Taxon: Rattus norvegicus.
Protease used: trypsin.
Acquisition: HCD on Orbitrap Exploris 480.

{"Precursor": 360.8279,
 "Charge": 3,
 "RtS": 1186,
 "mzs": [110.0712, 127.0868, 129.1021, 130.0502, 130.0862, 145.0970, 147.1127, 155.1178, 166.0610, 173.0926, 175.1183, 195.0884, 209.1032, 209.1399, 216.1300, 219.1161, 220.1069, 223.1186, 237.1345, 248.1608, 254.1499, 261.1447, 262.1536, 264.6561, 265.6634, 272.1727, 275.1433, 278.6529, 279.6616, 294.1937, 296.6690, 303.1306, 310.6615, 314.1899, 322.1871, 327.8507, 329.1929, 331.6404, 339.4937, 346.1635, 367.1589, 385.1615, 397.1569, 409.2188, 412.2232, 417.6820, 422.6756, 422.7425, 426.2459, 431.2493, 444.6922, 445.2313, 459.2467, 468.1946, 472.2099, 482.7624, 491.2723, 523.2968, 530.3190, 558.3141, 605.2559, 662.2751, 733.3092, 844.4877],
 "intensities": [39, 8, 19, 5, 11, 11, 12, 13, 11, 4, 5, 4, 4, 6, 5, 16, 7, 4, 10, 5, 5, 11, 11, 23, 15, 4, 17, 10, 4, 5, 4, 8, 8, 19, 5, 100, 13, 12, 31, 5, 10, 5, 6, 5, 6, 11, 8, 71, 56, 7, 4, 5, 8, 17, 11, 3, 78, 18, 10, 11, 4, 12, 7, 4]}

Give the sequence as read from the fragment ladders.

The precursor sits at m/z 360.8279 with charge 3+, so the neutral mass is 1079.462 Da.

y-ion ladder, read starting at the C-terminus, from H2O plus a proton (19.018):
y1 147.1127: +128.0949 = K
y2 248.1608: +101.0481 = T
y3 397.1569: +148.9961 = C(+45.99)
y4 468.1946: +71.0377 = A
y5 605.2559: +137.0613 = H
y6 662.2751: +57.0192 = G
y7 733.3092: +71.0341 = A
Last y -> MH+ (whole peptide): 347.16 = a stretch of undetermined residues

Together the steps give <347.16>AGHAC(mmts)TK, with each open stretch written as its mass.

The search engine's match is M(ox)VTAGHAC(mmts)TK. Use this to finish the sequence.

- M(ox)VT: calculated 347.151, observed 347.16
Calculated mass 1079.456 Da; observed 1079.462 Da.

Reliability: very high
Labelled peaks:
110.0712: H immonium
129.1021: y1-H2O
130.0862: y1-NH3
147.1127: y1
219.1161: a2
248.1608: y2
303.1306: y5^2
331.6404: y6^2
339.4937: precursor-CH4SO^3
367.1589: y7^2
397.1569: y3
417.6820: y8^2
468.1946: y4
605.2559: y5
662.2751: y6
733.3092: y7